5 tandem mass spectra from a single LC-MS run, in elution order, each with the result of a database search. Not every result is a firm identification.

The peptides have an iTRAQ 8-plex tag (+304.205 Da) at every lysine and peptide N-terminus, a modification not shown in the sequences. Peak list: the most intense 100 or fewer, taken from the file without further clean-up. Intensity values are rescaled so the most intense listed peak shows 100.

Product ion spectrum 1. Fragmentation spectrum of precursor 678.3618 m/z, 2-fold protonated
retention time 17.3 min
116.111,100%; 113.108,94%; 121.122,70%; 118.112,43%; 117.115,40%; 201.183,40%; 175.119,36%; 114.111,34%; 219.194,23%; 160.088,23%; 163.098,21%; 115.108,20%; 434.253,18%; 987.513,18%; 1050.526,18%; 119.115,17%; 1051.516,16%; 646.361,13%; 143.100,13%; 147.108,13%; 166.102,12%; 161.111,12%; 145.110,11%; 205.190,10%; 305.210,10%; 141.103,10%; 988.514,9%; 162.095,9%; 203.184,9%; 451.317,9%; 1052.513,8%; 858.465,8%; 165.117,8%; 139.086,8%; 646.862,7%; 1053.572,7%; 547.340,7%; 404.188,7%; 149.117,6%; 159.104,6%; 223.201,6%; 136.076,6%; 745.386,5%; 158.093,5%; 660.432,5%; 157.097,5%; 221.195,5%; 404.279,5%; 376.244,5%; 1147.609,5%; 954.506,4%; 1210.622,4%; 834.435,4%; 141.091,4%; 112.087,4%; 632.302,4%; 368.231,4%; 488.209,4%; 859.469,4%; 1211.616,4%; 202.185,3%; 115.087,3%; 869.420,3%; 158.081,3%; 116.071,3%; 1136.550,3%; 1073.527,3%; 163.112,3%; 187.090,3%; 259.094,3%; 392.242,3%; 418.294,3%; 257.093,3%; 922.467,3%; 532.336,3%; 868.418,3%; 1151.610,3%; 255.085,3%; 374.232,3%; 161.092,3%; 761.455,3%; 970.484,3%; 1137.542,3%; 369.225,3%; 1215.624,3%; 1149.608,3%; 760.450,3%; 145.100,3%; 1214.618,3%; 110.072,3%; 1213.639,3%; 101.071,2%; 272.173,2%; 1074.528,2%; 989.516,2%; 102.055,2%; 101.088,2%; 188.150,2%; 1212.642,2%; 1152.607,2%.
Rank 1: SESFGGTPIR at M+1
Reliability: more likely than not, 75%
Alternatives: none close
Identified fragments: 102.06 -> immonium E | 112.09 -> immonium R-NH3 | 113.11 -> reporter ion | 114.11 -> reporter ion | 115.11 -> reporter ion | 116.11 -> reporter ion | 117.12 -> reporter ion | 118.11 -> reporter ion | 119.12 -> reporter ion | 121.12 -> reporter ion | 158.09 -> y1-NH3+ | 175.12 -> y1+ | 305.21 -> tag ion | 368.23 -> y3-NH3+ | 392.24 -> b1+ | 834.44 -> y8+ | 869.42 -> b6+ | 970.48 -> b7+

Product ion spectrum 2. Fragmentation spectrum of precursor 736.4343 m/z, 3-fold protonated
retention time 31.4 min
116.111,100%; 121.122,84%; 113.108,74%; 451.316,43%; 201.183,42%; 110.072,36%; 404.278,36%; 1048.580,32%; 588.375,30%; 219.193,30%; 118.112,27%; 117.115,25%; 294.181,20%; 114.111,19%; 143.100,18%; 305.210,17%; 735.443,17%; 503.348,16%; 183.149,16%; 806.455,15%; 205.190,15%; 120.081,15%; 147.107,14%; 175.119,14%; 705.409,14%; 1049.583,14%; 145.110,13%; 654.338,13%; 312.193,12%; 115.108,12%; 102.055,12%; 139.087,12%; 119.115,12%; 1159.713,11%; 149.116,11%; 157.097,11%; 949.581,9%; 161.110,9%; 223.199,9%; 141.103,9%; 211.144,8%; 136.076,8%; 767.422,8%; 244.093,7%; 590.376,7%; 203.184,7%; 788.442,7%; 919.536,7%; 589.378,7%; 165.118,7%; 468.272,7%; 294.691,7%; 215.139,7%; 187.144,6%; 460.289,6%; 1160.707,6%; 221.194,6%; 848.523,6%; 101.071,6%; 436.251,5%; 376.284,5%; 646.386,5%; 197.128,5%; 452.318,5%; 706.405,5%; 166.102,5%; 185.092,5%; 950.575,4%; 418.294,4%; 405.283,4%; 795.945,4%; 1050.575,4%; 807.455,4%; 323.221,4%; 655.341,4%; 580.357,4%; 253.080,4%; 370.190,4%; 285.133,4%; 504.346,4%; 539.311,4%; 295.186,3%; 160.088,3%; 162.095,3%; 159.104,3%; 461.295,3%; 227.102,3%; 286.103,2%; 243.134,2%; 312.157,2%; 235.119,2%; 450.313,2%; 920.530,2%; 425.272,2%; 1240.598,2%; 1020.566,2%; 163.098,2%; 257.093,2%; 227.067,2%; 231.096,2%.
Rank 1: VVSN(deam)TIEPITLFHK
Reliability: almost certain, 99%
Alternatives: none close
Mods: deamidation on N4 | Calculated monoisotopic mass: 2206.2823 Da | Error: -0.5 ppm
Identified fragments: 102.06 -> immonium E | 110.07 -> immonium H | 113.11 -> reporter ion | 114.11 -> reporter ion | 115.11 -> reporter ion | 116.11 -> reporter ion | 117.12 -> reporter ion | 118.11 -> reporter ion | 119.12 -> reporter ion | 121.12 -> reporter ion | 294.18 -> int PIT-H2O | 294.69 -> y2++ | 295.19 -> int PIT-H2O 13C | 305.21 -> tag ion | 312.19 -> int PIT | 376.28 -> a1+ | 404.28 -> b1+ | 405.28 -> b1+ 13C | 425.27 -> int PITL | 451.32 -> y1+ | 452.32 -> y1+ 13C | 503.35 -> b2+ | 580.36 -> y7++ | 588.38 -> y2+ | 589.38 -> y2+ 13C | 590.38 -> b3+ | 705.41 -> b4+ | 788.44 -> b5-H2O+ | 806.46 -> b5+ | 807.46 -> b5+ 13C | 848.52 -> y4+ | 919.54 -> b6+ | 949.58 -> y5+ | 1048.58 -> b7+ | 1049.58 -> b7+ 13C | 1159.71 -> y7+ | 1160.71 -> y7+ 13C

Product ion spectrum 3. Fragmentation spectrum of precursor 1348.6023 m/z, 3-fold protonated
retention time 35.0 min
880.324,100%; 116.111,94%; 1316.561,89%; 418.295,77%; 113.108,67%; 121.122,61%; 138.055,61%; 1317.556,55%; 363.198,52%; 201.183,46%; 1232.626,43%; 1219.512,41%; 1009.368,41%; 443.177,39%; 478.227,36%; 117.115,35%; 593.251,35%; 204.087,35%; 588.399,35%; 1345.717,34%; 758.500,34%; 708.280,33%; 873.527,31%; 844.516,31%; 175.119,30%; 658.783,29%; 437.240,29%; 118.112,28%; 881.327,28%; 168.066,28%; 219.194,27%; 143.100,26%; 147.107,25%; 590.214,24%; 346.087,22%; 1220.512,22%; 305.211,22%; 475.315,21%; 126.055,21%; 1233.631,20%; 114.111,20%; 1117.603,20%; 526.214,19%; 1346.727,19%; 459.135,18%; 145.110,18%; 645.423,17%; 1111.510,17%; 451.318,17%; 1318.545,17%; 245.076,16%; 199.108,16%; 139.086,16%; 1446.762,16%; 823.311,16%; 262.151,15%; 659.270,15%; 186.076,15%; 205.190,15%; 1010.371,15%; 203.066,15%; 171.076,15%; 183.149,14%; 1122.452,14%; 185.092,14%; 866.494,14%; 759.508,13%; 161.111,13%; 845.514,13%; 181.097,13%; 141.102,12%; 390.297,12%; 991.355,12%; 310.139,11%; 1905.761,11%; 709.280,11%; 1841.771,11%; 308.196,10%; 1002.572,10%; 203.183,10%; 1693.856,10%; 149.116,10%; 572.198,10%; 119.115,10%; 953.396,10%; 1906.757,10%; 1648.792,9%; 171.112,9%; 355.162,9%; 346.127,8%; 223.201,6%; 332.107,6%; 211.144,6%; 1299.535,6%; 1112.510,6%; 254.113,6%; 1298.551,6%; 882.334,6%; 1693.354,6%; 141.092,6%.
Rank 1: LGLGIDEDDLTSDETTSAPTEDM(ox)PPLEGDDDDTSR at M+1
Reliability: almost certain, 99%
Alternatives: none close
Mods: oxidation on M23 | Calculated monoisotopic mass: 4041.7799 Da | Protein: Heat shock protein 90, alpha (cytosolic), class A member 1, tandem duplicate 2 (A0A3Q1FFI4)
Identified fragments: 113.11 -> reporter ion | 114.11 -> reporter ion | 116.11 -> reporter ion | 117.12 -> reporter ion | 118.11 -> reporter ion | 119.12 -> reporter ion | 121.12 -> reporter ion | 171.11 -> int GL | 175.12 -> y1+ | 181.10 -> int PT-H2O | 183.15 -> int PL-CO | 199.11 -> int PT | 203.07 -> int SD | 211.14 -> int PL | 245.08 -> int DE | 262.15 -> y2+ | 305.21 -> tag ion | 308.20 -> int PPL | 332.11 -> int SDE | 346.09 -> int DDD | 346.13 -> y6-NH3++ | 363.20 -> y3+ | 390.30 -> a1+ | 418.30 -> b1+ | 437.24 -> int PPLE | 443.18 -> int PTED | 475.32 -> b2+ | 478.23 -> y4+ | 588.40 -> b3+ | 590.21 -> int PTEDM(ox) | 593.25 -> y5+ | 645.42 -> b4+ | 658.78 -> y12++ | 708.28 -> y6+ | 709.28 -> y6+ 13C | 758.50 -> b5+ | 759.51 -> b5+ 13C | 823.31 -> y7+ | 873.53 -> b6+ | 880.32 -> y8+ | 881.33 -> y8+ 13C | 882.33 -> y8+ 13C2 | 953.40 -> y17++ | 991.36 -> y9-H2O+ | 1002.57 -> b7+ | 1009.37 -> y9+ | 1010.37 -> y9+ 13C | 1117.60 -> b8+ | 1122.45 -> y10+ | 1219.51 -> y11+ | 1220.51 -> y11+ 13C | 1232.63 -> b9+ | 1233.63 -> b9+ 13C | 1298.55 -> y12-H2O+ | 1299.54 -> y12-NH3+ | 1316.56 -> y12+ | 1317.56 -> y12+ 13C | 1345.72 -> b10+ | 1346.73 -> b10+ 13C | 1446.76 -> b11+ | 1841.77 -> y17-CH4SO+ | 1905.76 -> y17+ | 1906.76 -> y17+ 13C

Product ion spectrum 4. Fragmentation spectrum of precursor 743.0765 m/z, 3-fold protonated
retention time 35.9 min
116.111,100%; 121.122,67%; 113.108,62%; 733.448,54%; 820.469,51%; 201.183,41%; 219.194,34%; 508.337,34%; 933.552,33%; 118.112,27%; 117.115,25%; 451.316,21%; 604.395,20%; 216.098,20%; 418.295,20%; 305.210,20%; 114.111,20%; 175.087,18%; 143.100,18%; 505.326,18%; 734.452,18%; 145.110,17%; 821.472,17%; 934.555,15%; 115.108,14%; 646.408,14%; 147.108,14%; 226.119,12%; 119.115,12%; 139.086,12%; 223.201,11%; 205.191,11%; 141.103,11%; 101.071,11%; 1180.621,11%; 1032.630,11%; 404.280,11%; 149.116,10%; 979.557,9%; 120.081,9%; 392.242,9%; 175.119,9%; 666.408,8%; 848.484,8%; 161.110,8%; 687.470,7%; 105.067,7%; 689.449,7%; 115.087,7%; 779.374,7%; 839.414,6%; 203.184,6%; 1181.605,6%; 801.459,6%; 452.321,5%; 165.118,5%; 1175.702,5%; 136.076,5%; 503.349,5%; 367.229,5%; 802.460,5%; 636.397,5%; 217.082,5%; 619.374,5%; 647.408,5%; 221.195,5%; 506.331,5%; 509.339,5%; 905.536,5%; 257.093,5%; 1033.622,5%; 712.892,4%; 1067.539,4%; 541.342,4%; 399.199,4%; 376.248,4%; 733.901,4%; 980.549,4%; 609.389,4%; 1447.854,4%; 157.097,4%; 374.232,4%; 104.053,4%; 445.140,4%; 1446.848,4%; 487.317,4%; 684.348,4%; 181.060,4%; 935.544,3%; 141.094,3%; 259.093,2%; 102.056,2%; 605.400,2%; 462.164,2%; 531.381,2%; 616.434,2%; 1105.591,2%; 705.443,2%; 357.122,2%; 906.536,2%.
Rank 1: SIVTDLVSQMDPQGK at M+1
Reliability: more likely than not, 70%
Alternatives: SIVTDLVSQ(deam)MDPQGK [less likely, 30%]
The 1 Da shift has two readings: isotope or deamidation.
Identified fragments, taking the likeliest candidate: 101.07 -> immonium Q | 104.05 -> immonium M | 113.11 -> reporter ion | 114.11 -> reporter ion | 115.11 -> reporter ion | 116.11 -> reporter ion | 117.12 -> reporter ion | 118.11 -> reporter ion | 119.12 -> reporter ion | 121.12 -> reporter ion | 305.21 -> tag ion | 367.23 -> y4++ | 392.24 -> b1+ | 451.32 -> y1+ | 452.32 -> y1+ 13C | 462.16 -> int SQMD | 487.32 -> b2-H2O+ | 505.33 -> b2+ | 506.33 -> b2+ 13C | 508.34 -> y2+ | 509.34 -> y2+ 13C | 604.40 -> b3+ | 605.40 -> b3+ 13C | 619.37 -> y3-NH3+ | 636.40 -> y3+ | 705.44 -> b4+ | 733.45 -> y4+ | 734.45 -> y4+ 13C | 820.47 -> b5+ | 821.47 -> b5+ 13C | 933.55 -> b6+ | 934.56 -> b6+ 13C | 1032.63 -> b7+

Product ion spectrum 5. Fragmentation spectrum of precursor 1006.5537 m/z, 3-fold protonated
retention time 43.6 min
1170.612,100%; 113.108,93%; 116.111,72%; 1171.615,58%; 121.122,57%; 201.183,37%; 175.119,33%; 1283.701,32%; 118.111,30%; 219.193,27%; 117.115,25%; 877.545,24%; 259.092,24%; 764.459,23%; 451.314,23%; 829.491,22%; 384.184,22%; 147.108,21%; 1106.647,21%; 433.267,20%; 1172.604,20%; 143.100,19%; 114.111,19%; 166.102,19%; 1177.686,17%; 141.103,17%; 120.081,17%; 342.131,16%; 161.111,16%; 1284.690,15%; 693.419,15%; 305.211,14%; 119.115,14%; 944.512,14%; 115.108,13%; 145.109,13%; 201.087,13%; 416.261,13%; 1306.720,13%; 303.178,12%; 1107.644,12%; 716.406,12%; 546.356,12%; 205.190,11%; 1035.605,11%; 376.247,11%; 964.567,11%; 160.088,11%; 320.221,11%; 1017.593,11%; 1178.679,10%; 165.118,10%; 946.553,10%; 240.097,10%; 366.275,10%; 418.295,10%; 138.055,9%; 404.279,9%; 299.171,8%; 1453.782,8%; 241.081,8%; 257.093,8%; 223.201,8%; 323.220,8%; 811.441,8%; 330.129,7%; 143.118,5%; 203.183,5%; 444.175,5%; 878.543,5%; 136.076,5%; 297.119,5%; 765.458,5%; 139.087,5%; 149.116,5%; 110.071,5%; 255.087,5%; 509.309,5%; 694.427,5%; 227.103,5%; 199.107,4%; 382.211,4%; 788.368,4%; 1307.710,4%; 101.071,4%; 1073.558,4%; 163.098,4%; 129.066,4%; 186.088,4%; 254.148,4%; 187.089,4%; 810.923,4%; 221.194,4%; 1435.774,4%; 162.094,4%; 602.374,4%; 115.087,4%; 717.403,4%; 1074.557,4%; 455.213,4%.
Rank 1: QLFALSAAAEEQGILPEDLSNVIQR at M+1
Reliability: almost certain, 99%
Alternatives: none close
Mods: only the fixed ones | Calculated monoisotopic mass: 3015.6184 Da | Protein: Guanine nucleotide-binding protein G(i) subunit alpha-2 (A0A3Q1G8N1)
Identified fragments: 101.07 -> immonium Q | 113.11 -> reporter ion | 114.11 -> reporter ion | 115.11 -> reporter ion | 116.11 -> reporter ion | 117.12 -> reporter ion | 118.11 -> reporter ion | 119.12 -> reporter ion | 121.12 -> reporter ion | 175.12 -> y1+ | 186.09 -> int QG | 199.11 -> int PE-CO | 201.09 -> int AE | 227.10 -> int PE | 241.08 -> int EE-H2O | 259.09 -> int EE | 299.17 -> int QGI | 303.18 -> y2+ | 305.21 -> tag ion | 330.13 -> int AEE | 342.13 -> int PED | 416.26 -> y3+ | 433.27 -> b1+ | 444.18 -> int EEQG | 455.21 -> int LPED | 546.36 -> b2+ | 693.42 -> b3+ | 694.43 -> b3+ 13C | 716.41 -> y6+ | 717.40 -> y6+ 13C | 764.46 -> b4+ | 765.46 -> b4+ 13C | 829.49 -> y7+ | 877.55 -> b5+ | 878.54 -> b5+ 13C | 944.51 -> y8+ | 946.55 -> b6-H2O+ | 964.57 -> b6+ | 1017.59 -> b7-H2O+ | 1035.61 -> b7+ | 1073.56 -> y9+ | 1074.56 -> y9+ 13C | 1106.65 -> b8+ | 1107.64 -> b8+ 13C | 1170.61 -> y10+ | 1171.62 -> y10+ 13C | 1177.69 -> b9+ | 1178.68 -> b9+ 13C | 1283.70 -> y11+ | 1306.72 -> b10+ | 1435.77 -> b11+ | 1453.78 -> y13+

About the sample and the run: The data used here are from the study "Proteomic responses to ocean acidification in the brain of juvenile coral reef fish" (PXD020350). Taxonomy: Acanthochromis polyacanthus. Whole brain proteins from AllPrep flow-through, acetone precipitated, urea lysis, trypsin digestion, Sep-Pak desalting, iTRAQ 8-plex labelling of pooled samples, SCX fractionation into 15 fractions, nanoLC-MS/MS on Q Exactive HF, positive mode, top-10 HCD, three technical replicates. Experimental condition: material: whole brain; time: juvenile, 5 weeks old; extract: protein, tryptic peptides, SCX fractionated; mixed channels: control and elevated CO2 (short-term, long-term, inter-generational) for sensitive and tolerant parental phenotypes. Digestion was done with trypsin. The mass spectrometer was Q Exactive HF.